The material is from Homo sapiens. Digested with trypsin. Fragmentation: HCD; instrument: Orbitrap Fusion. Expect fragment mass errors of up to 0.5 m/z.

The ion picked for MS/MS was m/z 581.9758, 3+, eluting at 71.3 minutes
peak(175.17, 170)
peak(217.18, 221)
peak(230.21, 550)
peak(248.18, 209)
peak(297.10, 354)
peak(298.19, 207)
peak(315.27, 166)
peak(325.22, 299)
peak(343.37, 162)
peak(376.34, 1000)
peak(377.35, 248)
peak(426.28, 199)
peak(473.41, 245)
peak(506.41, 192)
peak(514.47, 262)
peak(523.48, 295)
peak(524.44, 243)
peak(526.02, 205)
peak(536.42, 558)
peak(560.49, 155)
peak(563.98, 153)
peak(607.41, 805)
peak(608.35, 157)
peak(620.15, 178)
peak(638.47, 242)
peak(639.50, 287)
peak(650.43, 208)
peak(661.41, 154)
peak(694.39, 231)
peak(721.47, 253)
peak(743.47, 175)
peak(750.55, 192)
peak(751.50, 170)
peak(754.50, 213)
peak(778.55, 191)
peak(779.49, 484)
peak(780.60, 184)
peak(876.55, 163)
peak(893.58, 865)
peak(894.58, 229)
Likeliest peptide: [+229.1629]-IYSGENPFAC[+57.0215]K[+229.1629] 0.99
PTMs: a TMT 6/10/11-plex tag on the N-terminus, carbamidomethylation on C10 and a TMT 6/10/11-plex tag on K11 | Elemental formula: C73[13C]8H124N16[15N]2O22S | Monoisotopic mass: 1742.9067 Da | Error: -0.7 ppm | Share of listed intensity explained: 52% | Order not shown by the fragments: S3-G4
Ions assigned:
mz,ion
315.27,a1
343.37,b1
376.34,y1
377.35,y1 isotope
426.28,y5++
506.41,b2
536.42,y2
560.49,b8-H2O++
607.41,y3
608.35,y3 isotope
620.15,y9++
650.43,b4
754.50,y4
779.49,b5
780.60,b5 isotope
893.58,b6
894.58,b6 isotope